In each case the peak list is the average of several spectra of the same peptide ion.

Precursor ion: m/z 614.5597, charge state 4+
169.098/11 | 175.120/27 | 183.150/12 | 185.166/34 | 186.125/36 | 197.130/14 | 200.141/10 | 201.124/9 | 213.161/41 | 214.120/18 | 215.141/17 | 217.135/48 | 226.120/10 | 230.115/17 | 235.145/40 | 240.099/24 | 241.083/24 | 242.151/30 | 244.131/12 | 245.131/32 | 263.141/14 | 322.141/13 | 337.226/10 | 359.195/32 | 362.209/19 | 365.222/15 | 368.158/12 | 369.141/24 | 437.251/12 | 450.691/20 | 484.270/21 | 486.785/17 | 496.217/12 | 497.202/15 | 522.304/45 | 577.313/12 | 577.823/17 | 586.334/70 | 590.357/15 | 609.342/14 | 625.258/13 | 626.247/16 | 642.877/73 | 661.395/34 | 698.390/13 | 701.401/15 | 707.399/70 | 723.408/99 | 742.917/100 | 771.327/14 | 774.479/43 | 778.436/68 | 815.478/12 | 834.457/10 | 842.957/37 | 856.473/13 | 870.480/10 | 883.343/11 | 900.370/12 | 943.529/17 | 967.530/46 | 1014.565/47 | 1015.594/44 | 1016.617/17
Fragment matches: 175.12 y1 | 437.25 y8(2+) | 486.79 y9(2+) | 522.30 y10(2+) | 586.33 y11(2+) | 642.88 y12(2+) | 707.40 y13(2+) | 742.92 y14(2+) | 778.44 y15(2+) | 842.96 y16(2+) | 771.33 b6 | 900.37 b7 | 856.47 y8-NH3 | 577.82 y11-NH3(2+) | 698.39 y13-H2O(2+) | 240.10 b2-H2O | 241.08 b2-NH3 | 368.16 b3-H2O | 369.14 b3-NH3 | 496.22 b4-H2O | 497.20 b4-NH3 | 625.26 b5-H2O | 626.25 b5-NH3 | 883.34 b7-NH3 | 230.12 a2 | 201.12 int VT | 242.15 int LQ
Suggested sequence: QEQQEQEAAELQAVTAIAEGRR, probability 0.99
Monoisotopic mass: 2454.2099 Da
Explained intensity: 47%
Protein match: DNA-directed RNA polymerase subunit omega (rpoZ, P0A800)
Residues: 70-91

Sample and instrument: The biological material was derived from Escherichia coli. Frag. method: HCD.